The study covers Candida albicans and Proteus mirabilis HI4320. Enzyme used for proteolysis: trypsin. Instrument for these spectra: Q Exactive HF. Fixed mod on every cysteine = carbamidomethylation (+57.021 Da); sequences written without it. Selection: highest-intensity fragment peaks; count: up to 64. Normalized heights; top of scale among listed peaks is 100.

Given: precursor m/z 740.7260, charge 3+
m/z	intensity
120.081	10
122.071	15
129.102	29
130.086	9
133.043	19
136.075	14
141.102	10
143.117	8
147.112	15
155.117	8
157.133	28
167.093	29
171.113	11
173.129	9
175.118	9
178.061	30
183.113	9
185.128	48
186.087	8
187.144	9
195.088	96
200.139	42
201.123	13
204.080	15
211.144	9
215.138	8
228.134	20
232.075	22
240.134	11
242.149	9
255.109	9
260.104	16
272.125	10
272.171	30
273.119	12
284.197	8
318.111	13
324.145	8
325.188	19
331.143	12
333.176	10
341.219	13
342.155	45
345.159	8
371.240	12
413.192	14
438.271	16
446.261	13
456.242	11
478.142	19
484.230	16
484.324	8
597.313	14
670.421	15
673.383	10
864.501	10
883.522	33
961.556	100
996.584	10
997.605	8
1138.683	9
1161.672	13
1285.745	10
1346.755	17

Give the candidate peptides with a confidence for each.
* LAVCAMDIGQSLPGHSVIVPR | firm, 99%

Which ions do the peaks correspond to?
133.043  C(cam) immonium
157.133  a2
175.118  y1
185.128  b2
255.109  internal GQS-H2O
272.171  y2
273.119  internal GQS
284.197  b3
318.111  internal AMD
331.143  internal AVC
371.240  y3
478.142  internal CAMD
484.324  y4
670.421  y6
864.501  y8
961.556  y9
1161.672  y11
1346.755  y13
Looks chimeric with: GHFAALPLNLLGEK (2+), giving y1 147.112, b2 195.088, y3 333.176, b3 342.155, b4 413.192, y4 446.261, b5 484.230, b6 597.313, y6 673.383, y8 883.522, y11 1138.683, y12 1285.745